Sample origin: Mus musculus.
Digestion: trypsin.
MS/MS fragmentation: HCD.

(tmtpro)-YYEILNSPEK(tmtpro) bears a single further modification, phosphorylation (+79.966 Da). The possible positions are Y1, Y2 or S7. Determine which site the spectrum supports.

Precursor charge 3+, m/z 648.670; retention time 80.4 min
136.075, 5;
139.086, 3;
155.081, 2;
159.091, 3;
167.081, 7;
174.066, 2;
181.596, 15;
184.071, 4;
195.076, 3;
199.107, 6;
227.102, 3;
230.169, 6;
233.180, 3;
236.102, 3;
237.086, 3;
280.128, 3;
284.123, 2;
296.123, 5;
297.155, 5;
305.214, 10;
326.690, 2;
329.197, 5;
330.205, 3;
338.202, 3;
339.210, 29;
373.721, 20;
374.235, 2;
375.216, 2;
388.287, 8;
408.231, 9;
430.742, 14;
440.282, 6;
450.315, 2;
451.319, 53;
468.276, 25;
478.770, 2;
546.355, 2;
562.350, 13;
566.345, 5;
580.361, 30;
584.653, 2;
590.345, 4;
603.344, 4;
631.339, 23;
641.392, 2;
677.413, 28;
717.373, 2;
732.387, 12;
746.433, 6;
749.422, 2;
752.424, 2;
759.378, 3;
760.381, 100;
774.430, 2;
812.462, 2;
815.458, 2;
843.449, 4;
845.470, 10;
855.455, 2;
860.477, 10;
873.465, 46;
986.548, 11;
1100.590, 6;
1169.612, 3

Putting the modification on S7 matches b2 at 631.339, b3 at 760.381 and b4 at 873.465; putting it on Y2 does not. b1 at 468.276, b3 at 760.381 and b4 at 873.465 can be explained by S7 but not by Y1. The site is S7, and the peptide is written (tmtpro)-YYEILNS(ph)PEK(tmtpro).

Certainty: very high
Explained peaks: imm Y 136.08; internal PE-CO 199.11; internal PE 227.10; intact tag 305.21; y3-H2O²⁺ 330.21; y3²⁺ 339.21; y4-H3PO4²⁺ 373.72; y5-H3PO4²⁺ 430.74; a1 440.28; y1 451.32; b1 468.28; y2-H2O 562.35; y2 580.36; a2 603.34; b2 631.34; y3 677.41; a3 732.39; y4-H3PO4 746.43; b3 760.38; a4 845.47; b4-H2O 855.46; y5-H3PO4 860.48; b4 873.47; b5 986.55; b6 1100.59; b7-H3PO4 1169.61